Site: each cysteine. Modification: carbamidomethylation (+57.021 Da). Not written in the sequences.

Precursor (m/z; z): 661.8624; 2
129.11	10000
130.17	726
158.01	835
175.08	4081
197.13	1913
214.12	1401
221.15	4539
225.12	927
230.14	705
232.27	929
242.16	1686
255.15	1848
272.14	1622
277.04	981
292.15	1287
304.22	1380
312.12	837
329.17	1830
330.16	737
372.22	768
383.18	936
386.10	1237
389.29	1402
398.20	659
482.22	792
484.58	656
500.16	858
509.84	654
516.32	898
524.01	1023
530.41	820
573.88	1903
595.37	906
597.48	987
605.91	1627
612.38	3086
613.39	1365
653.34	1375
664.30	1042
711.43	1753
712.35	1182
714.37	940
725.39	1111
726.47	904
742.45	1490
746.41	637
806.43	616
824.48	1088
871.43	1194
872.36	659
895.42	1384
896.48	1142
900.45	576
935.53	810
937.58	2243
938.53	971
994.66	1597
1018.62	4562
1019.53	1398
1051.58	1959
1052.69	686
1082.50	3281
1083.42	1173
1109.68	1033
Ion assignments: 175.08 (y1); 197.13 (b2-NH3); 214.12 (b2); 255.15 (y2-NH3); 272.14 (y2); 312.12 (b3-NH3); 329.17 (b3); 386.10 (y3); 482.22 (b5-NH3); 612.38 (y5); 613.39 (y5 isotope); 711.43 (b7); 725.39 (y6); 806.43 (y7-H2O); 824.48 (y7); 895.42 (y8); 937.58 (b9); 938.53 (b9 isotope); 994.66 (y9); 1051.58 (b10); 1052.69 (b10 isotope); 1109.68 (y10)
Top candidate: GRDVAVLPENPR (confident)
Calculated mass: 1321.7102 Da
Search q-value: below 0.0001
Measured neutral mass: 1321.710 Da
Residues whose order the peaks leave open: G1-R2, P8-E9

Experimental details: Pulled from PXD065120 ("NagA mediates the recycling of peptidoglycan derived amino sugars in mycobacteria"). Sample from Mycolicibacterium smegmatis. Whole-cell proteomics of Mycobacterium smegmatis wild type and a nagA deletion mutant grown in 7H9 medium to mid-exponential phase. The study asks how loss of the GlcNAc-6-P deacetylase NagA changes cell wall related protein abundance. Sample details: material: whole cells; medium: Middlebrook 7H9; time: mid-exponential phase (OD600 0.8); genotype: nagA deletion mutant. Protease for the digest: trypsin. The data come from Orbitrap Fusion. Fragment masses are of low resolution, good to about 0.5 m/z.